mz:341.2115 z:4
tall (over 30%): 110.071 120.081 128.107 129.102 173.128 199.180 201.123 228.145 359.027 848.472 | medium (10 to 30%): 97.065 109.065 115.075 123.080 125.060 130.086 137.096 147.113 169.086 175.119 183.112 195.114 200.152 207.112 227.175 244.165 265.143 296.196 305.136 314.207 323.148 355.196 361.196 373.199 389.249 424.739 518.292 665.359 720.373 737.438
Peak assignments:
m/z 147.113: y1 +K
m/z 737.438: y6
m/z 227.175: b2 +LL
m/z 314.207: b3 +S
m/z 129.102: y1-H2O
m/z 130.086: y1-NH3
m/z 296.196: b3-H2O
m/z 199.180: a2
m/z 110.071: imm. H
Potential peptides:
1. LLSLPTSLRPHK, 90%
Modifications: none
Backbone bonds with an ion: 4 of 11
From protein: Trafficking protein particle complex subunit 9 (Trappc9, Q3U0M1)
Location: 545-556
Organism: Mus musculus
Neutral mass: 1360.817 Da
Order not shown by the fragments: L4-T6, S7-H11

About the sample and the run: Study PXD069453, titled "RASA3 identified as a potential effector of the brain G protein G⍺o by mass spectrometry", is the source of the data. Species sampled: Mus musculus. Experimental condition: material: whole brain lysate immunoprecipitate; treatment: anti-Gαo IP, GTPγS; dose: 100 µM nucleotide; extract: gel plug in-gel tryptic digest. The peptides result from digestion with trypsin. Instrument for these spectra: Q Exactive Plus.